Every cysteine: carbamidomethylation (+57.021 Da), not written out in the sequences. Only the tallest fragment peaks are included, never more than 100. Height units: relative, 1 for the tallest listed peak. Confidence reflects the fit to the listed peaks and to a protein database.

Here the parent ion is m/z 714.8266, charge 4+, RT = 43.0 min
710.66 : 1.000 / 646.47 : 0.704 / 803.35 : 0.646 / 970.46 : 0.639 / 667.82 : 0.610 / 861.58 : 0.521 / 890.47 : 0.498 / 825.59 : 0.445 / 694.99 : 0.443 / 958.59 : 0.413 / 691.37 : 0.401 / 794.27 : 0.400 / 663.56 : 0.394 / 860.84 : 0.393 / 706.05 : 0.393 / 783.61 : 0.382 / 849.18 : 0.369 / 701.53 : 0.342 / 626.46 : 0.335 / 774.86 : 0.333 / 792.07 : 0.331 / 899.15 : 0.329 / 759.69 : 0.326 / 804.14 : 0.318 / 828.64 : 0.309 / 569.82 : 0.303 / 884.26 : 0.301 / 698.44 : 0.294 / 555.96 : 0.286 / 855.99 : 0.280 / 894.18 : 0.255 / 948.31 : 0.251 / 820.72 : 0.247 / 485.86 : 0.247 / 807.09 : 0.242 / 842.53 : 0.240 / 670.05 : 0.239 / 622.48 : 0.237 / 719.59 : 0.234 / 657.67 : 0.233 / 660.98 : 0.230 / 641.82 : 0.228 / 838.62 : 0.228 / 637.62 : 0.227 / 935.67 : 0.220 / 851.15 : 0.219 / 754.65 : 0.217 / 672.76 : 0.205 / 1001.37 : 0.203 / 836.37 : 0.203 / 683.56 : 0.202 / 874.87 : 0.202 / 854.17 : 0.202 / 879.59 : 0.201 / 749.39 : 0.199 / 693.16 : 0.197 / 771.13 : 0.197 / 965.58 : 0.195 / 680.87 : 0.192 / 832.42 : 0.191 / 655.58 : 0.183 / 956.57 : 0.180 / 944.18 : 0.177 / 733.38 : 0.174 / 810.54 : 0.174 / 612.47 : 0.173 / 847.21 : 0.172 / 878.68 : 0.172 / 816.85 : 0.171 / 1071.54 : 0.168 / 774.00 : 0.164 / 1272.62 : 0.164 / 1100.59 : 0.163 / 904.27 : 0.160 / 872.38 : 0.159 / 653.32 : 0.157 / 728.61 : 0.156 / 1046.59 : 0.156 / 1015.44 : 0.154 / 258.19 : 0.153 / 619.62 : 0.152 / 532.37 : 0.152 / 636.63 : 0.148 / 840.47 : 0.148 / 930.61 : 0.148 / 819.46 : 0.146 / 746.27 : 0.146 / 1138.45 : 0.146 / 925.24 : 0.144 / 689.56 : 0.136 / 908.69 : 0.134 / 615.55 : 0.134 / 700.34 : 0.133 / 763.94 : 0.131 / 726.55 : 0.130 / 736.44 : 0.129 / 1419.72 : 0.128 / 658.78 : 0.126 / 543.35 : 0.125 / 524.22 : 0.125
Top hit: STSPSHDECHLSVFSNTPNHTSLSSK
Posterior probability: 0.99
Chemical formula: C118H182N36O45S; Mass error: -0.3 ppm; Cleavages seen: 11 of 25; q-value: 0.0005; Protein: Muscular LMNA-interacting protein isoform X1 (MLIP, A0ABM5GFS7); Position in protein: 458-483; Protein's organism: Pogona vitticeps; Residues the ladder does not order: S1-T2, S3-C9, P18-H20, T21-K26
Peak assignments: {"622.48": "y6", "970.46": "y9", "485.86": "y9++", "1071.54": "y10", "1272.62": "y12", "1419.72": "y13", "803.35": "y15++", "890.47": "y24+++", "1001.37": "b9", "1138.45": "b10", "569.82": "b10++", "626.46": "b11++", "670.05": "b12++", "719.59": "b13++", "836.37": "b15++", "944.18": "b17++", "258.19": "b3-H2O", "759.69": "y14++ or y7"}

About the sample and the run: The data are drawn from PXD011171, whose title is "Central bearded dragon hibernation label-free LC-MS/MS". Origin (species): Pogona vitticeps. The proteins underwent trypsin digestion. Run on Orbitrap Fusion Lumos. Low-resolution MS/MS; allow 0.5 m/z on fragment masses.